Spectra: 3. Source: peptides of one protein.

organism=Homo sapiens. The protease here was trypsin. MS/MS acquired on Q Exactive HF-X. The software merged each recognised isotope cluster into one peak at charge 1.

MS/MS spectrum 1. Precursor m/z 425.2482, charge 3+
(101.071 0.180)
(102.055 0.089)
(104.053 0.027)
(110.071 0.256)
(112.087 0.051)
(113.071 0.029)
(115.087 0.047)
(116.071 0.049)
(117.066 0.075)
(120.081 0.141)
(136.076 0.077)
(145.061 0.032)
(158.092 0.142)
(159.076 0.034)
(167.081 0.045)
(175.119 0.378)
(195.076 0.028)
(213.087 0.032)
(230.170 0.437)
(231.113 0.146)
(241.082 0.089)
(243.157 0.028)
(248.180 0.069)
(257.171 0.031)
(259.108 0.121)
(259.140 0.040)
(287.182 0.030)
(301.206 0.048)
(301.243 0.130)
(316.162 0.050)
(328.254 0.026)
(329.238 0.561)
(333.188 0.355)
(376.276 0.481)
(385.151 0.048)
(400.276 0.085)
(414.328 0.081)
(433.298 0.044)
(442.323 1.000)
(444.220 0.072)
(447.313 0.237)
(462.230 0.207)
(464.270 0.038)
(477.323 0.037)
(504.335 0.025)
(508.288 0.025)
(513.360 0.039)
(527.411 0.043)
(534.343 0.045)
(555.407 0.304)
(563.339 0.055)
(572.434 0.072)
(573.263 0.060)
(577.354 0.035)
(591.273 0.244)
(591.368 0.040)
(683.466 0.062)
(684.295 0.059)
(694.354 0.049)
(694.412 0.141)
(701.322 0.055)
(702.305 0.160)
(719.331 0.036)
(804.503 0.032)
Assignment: [+229.1629]-VLLQEEGTR
Confidence in the match: 99%
Labelled peaks: y1 +R = 175.119, y3 +GT = 333.188, y4 +E = 462.230, y5 +E = 591.273, y6 +Q = 719.331, b1 +[+229.1629]-V = 329.238, b2 +L = 442.323, b3 +L = 555.407, b4 +Q = 683.466, y1-NH3 = 158.092, y2-NH3 = 259.140, y3-NH3 = 316.162, y4-H2O = 444.220, y5-H2O = 573.263, y6-H2O = 701.322, y6-NH3 = 702.305, a1 = 301.243, a2 = 414.328, a3 = 527.411, int. GT = 159.076, Q immonium = 101.071, E immonium = 102.055, R-NH3 immonium = 112.087, whole tag = 230.170

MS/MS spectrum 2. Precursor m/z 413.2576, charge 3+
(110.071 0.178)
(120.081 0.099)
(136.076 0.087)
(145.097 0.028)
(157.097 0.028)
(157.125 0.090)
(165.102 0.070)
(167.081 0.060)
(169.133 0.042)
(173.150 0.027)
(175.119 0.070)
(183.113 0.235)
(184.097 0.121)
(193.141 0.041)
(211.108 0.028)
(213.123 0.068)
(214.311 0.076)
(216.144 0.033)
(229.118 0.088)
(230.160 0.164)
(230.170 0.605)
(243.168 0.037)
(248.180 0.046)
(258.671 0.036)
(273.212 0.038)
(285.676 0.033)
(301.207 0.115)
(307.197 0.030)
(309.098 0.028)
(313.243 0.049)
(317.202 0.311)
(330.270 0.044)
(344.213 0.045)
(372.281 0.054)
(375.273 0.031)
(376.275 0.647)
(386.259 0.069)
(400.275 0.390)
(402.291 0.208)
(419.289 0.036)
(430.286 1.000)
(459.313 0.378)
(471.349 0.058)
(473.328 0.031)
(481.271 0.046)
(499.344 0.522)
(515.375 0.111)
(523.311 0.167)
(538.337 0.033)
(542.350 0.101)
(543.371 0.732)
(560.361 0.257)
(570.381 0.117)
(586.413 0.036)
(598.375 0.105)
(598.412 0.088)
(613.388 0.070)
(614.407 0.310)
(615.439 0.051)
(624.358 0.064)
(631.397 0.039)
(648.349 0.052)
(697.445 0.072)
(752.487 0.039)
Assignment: [+229.1629]-SLLATM[+15.9949]K[+229.1629]
Confidence in the match: 99%
Labelled peaks: y1 +K[+229.1629] = 376.275, y2 +M[+15.9949] = 523.311, y3 +T = 624.358, b1 +[+229.1629]-S = 317.202, b2 +L = 430.286, b3 +L = 543.371, b4 +A = 614.407, y2-CH4SO = 459.313, y3-CH4SO = 560.361, y4-CH4SO = 631.397, b5-H2O = 697.445, a2 = 402.291, a3 = 515.375, a4 = 586.413, whole tag = 230.170

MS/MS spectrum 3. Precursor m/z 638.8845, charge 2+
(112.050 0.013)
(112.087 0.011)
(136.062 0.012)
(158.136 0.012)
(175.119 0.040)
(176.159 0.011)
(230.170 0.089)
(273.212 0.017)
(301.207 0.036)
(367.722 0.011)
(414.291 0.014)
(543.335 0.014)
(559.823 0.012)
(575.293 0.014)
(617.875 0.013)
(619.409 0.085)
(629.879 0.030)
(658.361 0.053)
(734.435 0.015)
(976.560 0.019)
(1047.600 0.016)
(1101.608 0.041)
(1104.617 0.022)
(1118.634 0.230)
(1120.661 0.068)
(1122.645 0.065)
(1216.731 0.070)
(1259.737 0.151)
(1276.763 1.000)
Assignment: [+229.1629]-AIEDK[+229.1629]SR
Confidence in the match: 98%
Labelled peaks: y1 +R = 175.119, y3 +K[+229.1629]S = 619.409, y4 +D = 734.435, y4++ = 367.722, y6 +IE = 976.560, b1 +[+229.1629]-A = 301.207, b2 +I = 414.291, b3 +E = 543.335, b4 +D = 658.361, a1 = 273.212, parent-H2O++ = 629.879, parent = 1276.763, R-NH3 immonium = 112.087, whole tag = 230.170

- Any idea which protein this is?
  Desmoplakin (DSP, P15924).